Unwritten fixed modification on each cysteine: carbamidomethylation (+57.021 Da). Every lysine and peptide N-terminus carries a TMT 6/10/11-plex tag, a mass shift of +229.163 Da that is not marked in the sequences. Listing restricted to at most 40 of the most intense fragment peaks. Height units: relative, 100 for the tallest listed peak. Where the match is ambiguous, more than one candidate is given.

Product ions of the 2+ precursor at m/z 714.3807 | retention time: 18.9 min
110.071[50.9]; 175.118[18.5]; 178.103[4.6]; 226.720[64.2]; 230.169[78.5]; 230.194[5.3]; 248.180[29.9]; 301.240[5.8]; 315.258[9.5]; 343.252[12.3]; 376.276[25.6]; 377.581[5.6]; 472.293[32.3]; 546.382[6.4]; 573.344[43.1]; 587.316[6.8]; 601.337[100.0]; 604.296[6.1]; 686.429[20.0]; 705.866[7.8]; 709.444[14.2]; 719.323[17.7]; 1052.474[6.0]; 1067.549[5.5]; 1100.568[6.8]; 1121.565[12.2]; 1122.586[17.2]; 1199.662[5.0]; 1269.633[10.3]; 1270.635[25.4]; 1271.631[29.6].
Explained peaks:
376.276 y1 +K
546.382 y3 +GL
709.444 y4 +Y
1067.549 y7 +END
604.296 b3 +MEN
719.323 b4 +D
705.866 prec-17^2
230.169 cleaved tag
Proposed peptide: MENDYGLK
Chance of being right: 90%
Monoisotopic mass: 1426.7532 Da | Precursor error: -4.4 ppm | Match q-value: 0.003 | Residues whose order the peaks leave open: E2-N3, G6-L7

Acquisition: The analysed material came from Arabidopsis thaliana. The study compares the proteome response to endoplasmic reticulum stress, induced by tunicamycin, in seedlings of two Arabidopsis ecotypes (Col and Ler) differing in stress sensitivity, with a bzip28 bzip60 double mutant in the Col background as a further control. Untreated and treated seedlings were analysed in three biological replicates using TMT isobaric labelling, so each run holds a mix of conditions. Proteolysis: trypsin. Recorded with HCD fragmentation (instrument: Q Exactive).